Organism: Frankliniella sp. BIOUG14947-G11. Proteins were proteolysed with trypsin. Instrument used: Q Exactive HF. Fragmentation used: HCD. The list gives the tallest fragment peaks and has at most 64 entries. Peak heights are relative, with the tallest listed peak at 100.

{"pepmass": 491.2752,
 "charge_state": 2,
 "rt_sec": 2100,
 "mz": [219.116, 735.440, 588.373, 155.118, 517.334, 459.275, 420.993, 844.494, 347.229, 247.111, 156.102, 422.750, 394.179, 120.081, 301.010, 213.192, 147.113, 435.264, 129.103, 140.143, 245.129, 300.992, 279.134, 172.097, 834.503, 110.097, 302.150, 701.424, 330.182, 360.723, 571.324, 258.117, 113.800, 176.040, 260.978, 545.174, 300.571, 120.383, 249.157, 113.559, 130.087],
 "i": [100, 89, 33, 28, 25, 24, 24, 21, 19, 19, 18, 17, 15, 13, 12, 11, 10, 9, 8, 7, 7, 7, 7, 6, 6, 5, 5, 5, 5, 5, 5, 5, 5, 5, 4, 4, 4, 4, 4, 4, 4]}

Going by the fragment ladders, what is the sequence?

The precursor at m/z 491.2752 with charge 2+ has a neutral mass of 980.536 Da.

y series, read from the C-terminus, starting from water plus a proton (19.018):
y1 147.113: +128.095 = K
y? 347.229: +200.116 = a mass that would fit L/I + S, or T + V
y? 517.334: +170.105 = a mass that would fit A + V, or G + L/I
y? 588.373: +71.039 = A
y? 735.440: +147.067 = F
y? 834.503: +99.063 = V
Last y ion to whole peptide (MH+): 147.04 = M(+15.99)

b series, N-terminal residue first, counted from a proton (1.007):
b2 247.111: +246.104 = a mass that would fit M(+15.99) + V
b3 394.179: +147.068 = F

Putting the steps together: M(ox)VFA[170.105][200.116]K. This is not a full sequence.

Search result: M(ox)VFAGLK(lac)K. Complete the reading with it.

GL accounts for the 170.105 gap (calc. 170.106).
K(lac) accounts for the 200.116 gap (calc. 200.116).
The whole peptide comes to 980.536 Da, against 980.536 measured.

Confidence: 90%
What each peak is: 147.113 [y1+], 347.229 [y2+], 517.334 [y4+], 588.373 [y5+], 735.440 [y6+], 834.503 [y7+], 247.111 [b2+], 394.179 [b3+], 129.103 [y1-H2O+], 130.087 [y1-NH3+], 330.182 [b3-CH4SO+], 571.324 [b6-CH4SO+], 219.116 [a2+], 459.275 [p-CH4SO++], 120.081 [immonium F]